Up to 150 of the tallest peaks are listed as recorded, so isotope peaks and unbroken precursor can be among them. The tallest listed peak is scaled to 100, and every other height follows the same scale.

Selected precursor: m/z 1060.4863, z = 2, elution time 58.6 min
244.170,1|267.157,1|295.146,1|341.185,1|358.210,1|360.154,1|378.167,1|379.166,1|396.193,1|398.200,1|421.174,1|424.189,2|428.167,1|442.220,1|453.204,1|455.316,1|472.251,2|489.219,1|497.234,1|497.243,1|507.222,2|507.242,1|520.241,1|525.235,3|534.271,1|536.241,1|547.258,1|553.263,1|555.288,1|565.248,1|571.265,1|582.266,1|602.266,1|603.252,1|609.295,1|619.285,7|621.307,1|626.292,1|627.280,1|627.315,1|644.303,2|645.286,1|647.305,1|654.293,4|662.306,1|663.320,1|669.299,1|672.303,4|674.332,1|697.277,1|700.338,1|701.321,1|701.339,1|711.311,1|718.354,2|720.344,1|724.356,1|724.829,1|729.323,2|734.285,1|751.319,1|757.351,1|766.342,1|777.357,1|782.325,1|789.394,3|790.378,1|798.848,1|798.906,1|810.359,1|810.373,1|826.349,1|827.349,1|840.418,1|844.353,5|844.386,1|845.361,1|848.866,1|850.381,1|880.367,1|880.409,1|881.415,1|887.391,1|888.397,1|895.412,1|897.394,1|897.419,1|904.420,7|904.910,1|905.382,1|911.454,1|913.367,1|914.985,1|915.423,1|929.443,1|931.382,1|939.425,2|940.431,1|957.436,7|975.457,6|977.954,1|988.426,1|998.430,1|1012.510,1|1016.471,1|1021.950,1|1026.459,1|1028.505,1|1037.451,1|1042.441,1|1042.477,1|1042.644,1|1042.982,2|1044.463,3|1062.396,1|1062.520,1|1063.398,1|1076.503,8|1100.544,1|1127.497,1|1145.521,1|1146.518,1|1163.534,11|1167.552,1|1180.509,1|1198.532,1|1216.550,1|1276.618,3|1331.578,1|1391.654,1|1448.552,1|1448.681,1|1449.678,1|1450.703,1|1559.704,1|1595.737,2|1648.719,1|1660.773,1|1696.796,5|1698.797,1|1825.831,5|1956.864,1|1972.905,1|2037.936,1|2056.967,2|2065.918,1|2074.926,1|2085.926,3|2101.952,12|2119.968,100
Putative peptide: FTM(ox)IYRTDFDNIM(ox)HQR
Confidence: weak
Marked peaks: b10-17^2+ 645.286 | b5-18 654.293 | b5 672.303 | y11^2+ 724.829 | b7-18 911.454 | b7 929.443 | y15-18^2+ 977.954 | b8-18 1026.459 | b8 1044.463 | y8 1076.503 | y11 1448.681 | y11 isotope 1449.678 | y15 1972.905 | parent 2119.968

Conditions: The protease here was trypsin. The instrument was timsTOF Pro.